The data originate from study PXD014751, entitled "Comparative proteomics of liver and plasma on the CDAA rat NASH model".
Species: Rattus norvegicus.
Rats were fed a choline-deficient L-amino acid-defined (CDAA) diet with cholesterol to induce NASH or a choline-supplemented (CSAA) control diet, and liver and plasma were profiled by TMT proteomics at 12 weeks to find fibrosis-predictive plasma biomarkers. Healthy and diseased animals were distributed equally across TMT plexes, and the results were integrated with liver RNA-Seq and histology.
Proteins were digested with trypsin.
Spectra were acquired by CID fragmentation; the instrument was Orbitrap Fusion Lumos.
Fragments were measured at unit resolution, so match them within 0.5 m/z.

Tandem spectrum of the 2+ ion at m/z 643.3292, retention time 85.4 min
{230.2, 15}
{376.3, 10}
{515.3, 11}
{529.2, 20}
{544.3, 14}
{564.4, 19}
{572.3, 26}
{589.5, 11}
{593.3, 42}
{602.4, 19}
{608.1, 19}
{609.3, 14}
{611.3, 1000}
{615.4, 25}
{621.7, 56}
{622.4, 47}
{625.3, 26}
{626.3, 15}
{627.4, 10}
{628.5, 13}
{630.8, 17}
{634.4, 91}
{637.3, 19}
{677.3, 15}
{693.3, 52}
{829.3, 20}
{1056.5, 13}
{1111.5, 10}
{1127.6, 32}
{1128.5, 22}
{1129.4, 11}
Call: [TMT6plex]-TM[Oxidation]DEMGK[TMT6plex], probability 90%
Modified residues: a TMT 6/10/11-plex tag on the N-terminus, oxidation on M2 and a TMT 6/10/11-plex tag on K7
Formula: C47[13C]8H94N10[15N]2O18S2
Precursor mass error: -1.6 ppm
Share of listed intensity explained: 12%
Taxon: Rattus norvegicus
Neutral mass: 1284.644 Da
Order taken from the database: T1-D3, M5-K7
Fragment annotation: 564.4: y3 | 593.3: b3 | 634.4: prec-H2O^2+ | 693.3: y4